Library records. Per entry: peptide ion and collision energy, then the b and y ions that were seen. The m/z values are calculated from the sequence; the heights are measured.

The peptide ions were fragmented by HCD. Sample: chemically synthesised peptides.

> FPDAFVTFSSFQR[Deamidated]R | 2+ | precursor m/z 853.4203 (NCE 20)
175.119 13 y1
245.128 5 b2
332.204 9 y2
360.155 14 b3
431.193 24 b4
460.263 16 y3
578.261 42 b5
607.331 12 y4
677.329 80 b6
694.363 25 y5
731.360 3 y12(2+)
778.377 25 b7
779.886 26 y13(2+)
781.395 60 y6
925.445 25 b8
928.464 46 y7
1012.477 12 b9
1029.511 100 y8
1099.510 6 b10
1128.580 49 y9
1275.648 23 y10
1346.685 10 y11
1374.636 3 b12
1461.712 3 y12
1531.722 6 b13

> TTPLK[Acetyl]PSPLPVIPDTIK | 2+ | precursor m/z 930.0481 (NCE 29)
413.239 3 b4
573.324 25 y5
583.345 11 b5
638.879 1 y12(2+)
686.408 4 y6
723.932 12 y13(2+)
829.000 30 y15(2+)
882.529 12 y8
1092.666 11 y10
1179.698 3 y11
1276.751 100 y12
1446.857 4 y13

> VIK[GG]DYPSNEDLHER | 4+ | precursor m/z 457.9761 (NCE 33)
175.119 38 y1
213.160 32 b2
221.114 28 y3(2+)
277.656 38 y4(2+)
285.666 2 b4(2+)
304.162 45 y2
335.169 10 y5(2+)
366.172 37 y9(3+)
367.198 2 b5(2+)
399.691 10 y6(2+)
441.220 75 y3
455.298 6 b3
456.712 27 y7(2+)
500.228 74 y8(2+)
539.581 2 y12(3+)
548.755 100 y9(2+)
554.305 71 y4
570.325 11 b4
630.286 14 y10(2+)
669.331 69 y5
687.800 2 y11(2+)
733.388 14 b5
763.368 2 b12(2+)
798.374 42 y6
912.417 38 y7
999.449 62 y8
1096.502 11 y9

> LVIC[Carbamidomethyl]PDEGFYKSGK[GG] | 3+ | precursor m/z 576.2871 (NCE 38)
213.160 100 b2
261.156 29 y1
318.177 19 y2
326.244 12 b3
405.209 28 y3
486.274 7 b4
533.304 36 y4
696.367 38 y5
698.354 2 b6
701.309 4 y11(2+)
843.436 27 y6
900.457 25 y7
1029.500 15 y8
1031.487 4 b9
1144.527 17 y9
1241.580 22 y10

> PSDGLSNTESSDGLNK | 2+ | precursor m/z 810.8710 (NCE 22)
147.113 17 y1
185.092 8 b2
261.156 31 y2
300.119 38 b3
357.140 6 b4
431.261 72 y4
470.225 74 b5
546.288 5 y5
557.257 23 b6
633.320 20 y6
671.299 22 b7
718.829 18 y14(2+)
720.352 53 y7
762.345 18 y15(2+)
772.347 15 b8
849.395 44 y8
901.390 27 b9
950.443 35 y9
988.422 9 b10
1064.485 33 y10
1151.517 100 y11
1190.481 46 b12
1321.623 26 y13
1360.586 20 b14
1436.650 7 y14
1474.629 6 b15

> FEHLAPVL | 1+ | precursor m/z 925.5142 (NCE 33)
328.223 6 y3
399.260 5 y4
414.177 100 b3
527.261 37 b4
598.298 36 b5
649.403 2 y6
695.351 1 b6
794.420 2 b7

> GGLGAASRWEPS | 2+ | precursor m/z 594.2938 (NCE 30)
106.050 3 y1
203.103 100 y2
228.134 7 b3
285.156 7 b4
356.193 7 b5
427.230 3 b6
493.246 2 b10(2+)
541.773 2 b11(2+)
565.783 5 y11(2+)
670.363 5 b8
674.326 4 y5
761.358 17 y6
832.395 28 y7
856.442 7 b9
903.432 14 y8
960.453 34 y9
985.485 62 b10

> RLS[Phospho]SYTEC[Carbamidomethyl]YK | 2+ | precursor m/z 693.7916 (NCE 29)
147.113 95 y1
270.192 56 b2
310.176 100 y2
437.191 5 b3
470.207 90 y3
687.286 19 b5
700.297 31 y5
788.334 13 b6
863.360 14 y6
917.376 50 b7
950.392 63 y7
1077.407 50 b8
1117.391 15 y8
1240.470 33 b9

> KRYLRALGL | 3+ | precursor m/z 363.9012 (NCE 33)
132.102 77 y1
189.123 29 y2
285.203 3 b2
359.230 67 b5(2+)
373.245 10 y4
394.748 39 b6(2+)
448.267 2 b3
451.290 21 b7(2+)
479.801 100 b8(2+)
481.301 6 y8(2+)
529.346 5 y5
561.351 6 b4
642.430 1 y6
788.489 2 b6